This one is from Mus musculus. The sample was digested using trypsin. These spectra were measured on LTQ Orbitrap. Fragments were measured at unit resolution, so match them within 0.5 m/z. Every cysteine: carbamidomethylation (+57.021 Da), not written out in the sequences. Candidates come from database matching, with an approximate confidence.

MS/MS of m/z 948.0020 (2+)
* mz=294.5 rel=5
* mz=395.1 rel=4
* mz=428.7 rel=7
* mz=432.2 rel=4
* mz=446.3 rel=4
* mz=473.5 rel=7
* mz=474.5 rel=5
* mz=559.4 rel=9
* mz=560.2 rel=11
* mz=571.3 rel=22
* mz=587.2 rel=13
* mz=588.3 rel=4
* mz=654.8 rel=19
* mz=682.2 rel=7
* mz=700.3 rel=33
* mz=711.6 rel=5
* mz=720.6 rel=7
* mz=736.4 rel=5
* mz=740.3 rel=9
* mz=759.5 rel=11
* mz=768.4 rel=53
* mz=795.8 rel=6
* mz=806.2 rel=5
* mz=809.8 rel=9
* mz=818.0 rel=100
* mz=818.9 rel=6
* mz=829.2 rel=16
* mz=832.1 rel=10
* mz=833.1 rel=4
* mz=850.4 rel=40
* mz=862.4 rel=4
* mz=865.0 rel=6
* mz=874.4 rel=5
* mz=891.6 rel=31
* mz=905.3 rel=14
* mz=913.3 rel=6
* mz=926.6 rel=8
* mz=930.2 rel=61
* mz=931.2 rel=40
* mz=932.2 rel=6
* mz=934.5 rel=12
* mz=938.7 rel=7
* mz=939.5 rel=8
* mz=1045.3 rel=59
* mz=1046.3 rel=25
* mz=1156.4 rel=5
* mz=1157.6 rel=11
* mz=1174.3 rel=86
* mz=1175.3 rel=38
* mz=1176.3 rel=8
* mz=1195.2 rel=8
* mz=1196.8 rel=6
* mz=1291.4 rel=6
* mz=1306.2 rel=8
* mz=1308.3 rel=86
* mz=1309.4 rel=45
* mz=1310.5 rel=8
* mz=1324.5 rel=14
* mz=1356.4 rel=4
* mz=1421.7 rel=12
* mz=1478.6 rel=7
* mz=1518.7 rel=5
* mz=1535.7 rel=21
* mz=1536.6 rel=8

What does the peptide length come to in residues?
Number of residues: 16.

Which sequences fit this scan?
#1 IFVGGIK(+6)EDTEEYNLR(+6) 99%

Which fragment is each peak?
446.3 (a5), 559.4 (a6), 571.3 (y4), 587.2 (b6), 588.3 (b6 isotope), 654.8 (y10++), 682.2 (y5-H2O), 700.3 (y5), 740.3 (y12++), 768.4 (y13++), 818.0 (y14++), 829.2 (y6), 850.4 (b8), 891.6 (y15++), 913.3 (y7-NH3), 930.2 (y7), 931.2 (y7 isotope), 1045.3 (y8), 1046.3 (y8 isotope), 1156.4 (y9-H2O), 1174.3 (y9), 1175.3 (y9 isotope), 1291.4 (y10-NH3), 1308.3 (y10), 1309.4 (y10 isotope), 1324.5 (b12), 1421.7 (y11), 1478.6 (y12), 1518.7 (y13-NH3), 1535.7 (y13), 1536.6 (y13 isotope)

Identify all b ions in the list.
b6, b8 and b12.

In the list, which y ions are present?
y4, y5, y6, y7, y8, y9, y10, y11, y12, y13, y14 and y15.

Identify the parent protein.
Heterogeneous nuclear ribonucleoprotein A3 (Hnrnpa3, Q8BG05), residues 128 to 143 (shared; other genes: 1).

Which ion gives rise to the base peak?
Identity of m/z 818.0: y14++ - the last 14 residues (VGGIKEDTEEYNLR), charge 2+.